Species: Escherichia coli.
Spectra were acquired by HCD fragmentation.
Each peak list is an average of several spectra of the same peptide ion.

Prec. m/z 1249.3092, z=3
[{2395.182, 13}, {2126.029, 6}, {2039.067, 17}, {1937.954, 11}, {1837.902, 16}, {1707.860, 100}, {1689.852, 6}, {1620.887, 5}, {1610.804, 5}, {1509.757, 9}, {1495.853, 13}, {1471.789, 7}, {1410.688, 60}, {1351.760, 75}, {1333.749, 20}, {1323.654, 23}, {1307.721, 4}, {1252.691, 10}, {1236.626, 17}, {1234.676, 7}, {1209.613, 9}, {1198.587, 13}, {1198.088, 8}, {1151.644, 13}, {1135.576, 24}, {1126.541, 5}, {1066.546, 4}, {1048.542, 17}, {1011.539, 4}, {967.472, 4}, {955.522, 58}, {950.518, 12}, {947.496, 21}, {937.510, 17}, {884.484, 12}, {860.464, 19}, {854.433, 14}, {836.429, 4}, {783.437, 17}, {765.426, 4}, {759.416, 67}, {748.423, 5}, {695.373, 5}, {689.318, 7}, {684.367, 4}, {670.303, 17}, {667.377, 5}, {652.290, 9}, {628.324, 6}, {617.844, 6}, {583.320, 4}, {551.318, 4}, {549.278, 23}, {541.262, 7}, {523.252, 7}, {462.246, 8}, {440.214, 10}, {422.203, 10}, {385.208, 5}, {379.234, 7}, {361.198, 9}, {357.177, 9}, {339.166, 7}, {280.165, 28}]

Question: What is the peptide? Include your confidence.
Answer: NKPAATTVTAPVTVPTASTTEPTVSSTSTSTPISTWR
Certainty: confident

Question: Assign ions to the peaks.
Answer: 357.177 int. PTAS | 361.198 y2 | 385.208 int. PTVS | 462.246 y3 | 549.278 y4 | 583.320 b6 | 617.844 b13-18^2 | 667.377 b14-18^2 | 684.367 b7 | 759.416 y6 | 765.426 b8-18 | 783.437 b8 | 854.433 y16^2 | 860.464 y7 | 884.484 b9 | 937.510 b10-18 | 947.496 y8 | 955.522 b10 | 1048.542 y9 | 1135.576 y10 | 1151.644 b12 | 1198.088 y23^2 | 1198.587 y23^2 iso1 | 1234.676 b13-18 | 1236.626 y11 | 1252.691 b13 | 1323.654 y12 | 1333.749 b14-18 | 1351.760 b14 | 1410.688 y13 | 1509.757 y14 | 1610.804 y15 | 1620.887 b17 | 1937.954 y18 | 2039.067 b21 | 2126.029 y20 | 2395.182 y23

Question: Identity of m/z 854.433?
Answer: Ion y16^2 is the peak at m/z 854.433: the last 16 residues (PTVSSTSTSTPISTWR), charge 2+.